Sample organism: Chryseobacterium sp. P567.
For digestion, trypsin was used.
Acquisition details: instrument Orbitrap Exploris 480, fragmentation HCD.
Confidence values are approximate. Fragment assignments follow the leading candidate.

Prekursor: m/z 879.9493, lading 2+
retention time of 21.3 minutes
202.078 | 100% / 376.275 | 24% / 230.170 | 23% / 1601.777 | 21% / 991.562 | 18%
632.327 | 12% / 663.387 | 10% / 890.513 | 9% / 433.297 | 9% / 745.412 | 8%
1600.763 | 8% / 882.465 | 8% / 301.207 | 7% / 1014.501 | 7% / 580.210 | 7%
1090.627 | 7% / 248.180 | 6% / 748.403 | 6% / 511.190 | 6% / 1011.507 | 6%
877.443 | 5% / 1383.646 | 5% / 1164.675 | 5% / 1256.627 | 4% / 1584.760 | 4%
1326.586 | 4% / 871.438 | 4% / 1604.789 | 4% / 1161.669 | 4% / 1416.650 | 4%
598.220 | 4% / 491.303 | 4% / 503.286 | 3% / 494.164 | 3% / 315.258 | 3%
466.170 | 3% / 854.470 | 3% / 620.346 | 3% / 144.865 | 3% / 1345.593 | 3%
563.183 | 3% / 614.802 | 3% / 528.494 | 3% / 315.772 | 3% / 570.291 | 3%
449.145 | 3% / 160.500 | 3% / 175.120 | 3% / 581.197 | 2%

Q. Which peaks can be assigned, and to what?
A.
376.275,y1 +K[+229.1629]
491.303,y2 +D
620.346,y3 +E
748.403,y4 +Q
877.443,y5 +E
1014.501,y6 +H
1256.627,y8 +EL
1416.650,y9 +C[+57.0215]
503.286,b2 +[+229.1629]-LC[+57.0215]
632.327,b3 +E
745.412,b4 +L
882.465,b5 +H
1011.507,b6 +E
570.291,b7(2+) +Q
1383.646,b9 +ED
315.258,a1
854.470,a5
871.438,precursor-NH3(2+)
230.170,whole tag

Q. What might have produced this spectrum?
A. [+229.1629]-LC[+57.0215]ELHEQEDK[+229.1629] 90%